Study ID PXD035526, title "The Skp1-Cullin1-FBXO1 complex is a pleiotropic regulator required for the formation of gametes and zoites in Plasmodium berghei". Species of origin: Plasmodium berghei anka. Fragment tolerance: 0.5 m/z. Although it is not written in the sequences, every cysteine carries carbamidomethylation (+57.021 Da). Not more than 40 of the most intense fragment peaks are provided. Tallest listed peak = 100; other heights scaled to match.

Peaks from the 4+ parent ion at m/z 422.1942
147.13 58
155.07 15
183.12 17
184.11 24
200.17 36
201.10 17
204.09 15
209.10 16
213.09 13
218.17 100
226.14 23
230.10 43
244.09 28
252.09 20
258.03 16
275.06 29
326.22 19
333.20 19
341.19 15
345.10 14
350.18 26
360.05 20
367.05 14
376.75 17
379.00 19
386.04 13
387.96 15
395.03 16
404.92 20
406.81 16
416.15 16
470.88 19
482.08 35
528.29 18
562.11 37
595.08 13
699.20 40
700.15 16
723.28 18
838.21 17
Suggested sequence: CNIDKDGAIHNDDAK, 0.99
Modified residues: only the fixed ones
Mass error: +0.1 ppm
Cleavages seen: 9 of 14
Observed mass: 1684.748 Da
Order not fixed by the main ion series: C1-N2, I3-K5, G7-A8, N11-D12
Interpreted peaks:
y1+ +K	147.13
y2+ +A	218.17
y3+ +D	333.20
y5+ +ND	562.11
y6+ +H	699.20
y6++	350.18
y7++ +I	406.81
y9++ +GA	470.88
y10++ +D	528.29
b2+ +CN	275.06
y2-H2O+	200.17
b2-NH3+	258.03
y6+ isotope	700.15